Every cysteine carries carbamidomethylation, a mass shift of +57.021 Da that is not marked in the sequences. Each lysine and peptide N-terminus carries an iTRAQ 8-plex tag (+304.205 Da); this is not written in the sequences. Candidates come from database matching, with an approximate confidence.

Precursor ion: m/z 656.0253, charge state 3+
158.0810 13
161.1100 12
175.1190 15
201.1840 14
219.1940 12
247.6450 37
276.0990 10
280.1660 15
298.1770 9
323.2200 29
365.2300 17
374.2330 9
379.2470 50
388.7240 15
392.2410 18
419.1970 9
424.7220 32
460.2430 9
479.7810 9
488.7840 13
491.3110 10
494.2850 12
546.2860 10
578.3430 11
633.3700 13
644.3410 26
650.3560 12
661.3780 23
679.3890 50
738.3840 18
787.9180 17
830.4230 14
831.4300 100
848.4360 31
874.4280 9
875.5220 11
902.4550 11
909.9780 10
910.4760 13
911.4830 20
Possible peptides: {"SVSTPVTAAPAADRYR": "high, 99%"}
Calculated monoisotopic mass: 1965.0586 Da
Explained intensity: 51%
Cleavages seen: 9 of 15
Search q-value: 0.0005
Source protein: Ubiquilin (PHATRDRAFT_44323, B7FTQ2)
Protein's organism: Phaeodactylum tricornutum
Neutral mass: 1965.054 Da
Ion assignments: 175.1190 y1, 494.2850 y3, 247.6450 y3^2, 848.4360 y7, 424.7220 y7^2, 460.2430 y8^2, 546.2860 y10^2, 644.3410 y12^2, 738.3840 y14^2, 787.9180 y15^2, 392.2410 b1, 491.3110 b2, 578.3430 b3, 679.3890 b4, 875.5220 b6, 830.4230 y7-H2O, 902.4550 y8-NH3, 661.3780 b4-H2O, 650.3560 parent-NH3^3, 280.1660 int(TPV-H2O), 298.1770 int(TPV)

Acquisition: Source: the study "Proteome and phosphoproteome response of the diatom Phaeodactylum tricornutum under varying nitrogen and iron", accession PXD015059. The sample was sourced from Phaeodactylum tricornutum. Conditions of this sample: material: cells. For digestion, trypsin was used. The spectra were recorded on LTQ Orbitrap Velos.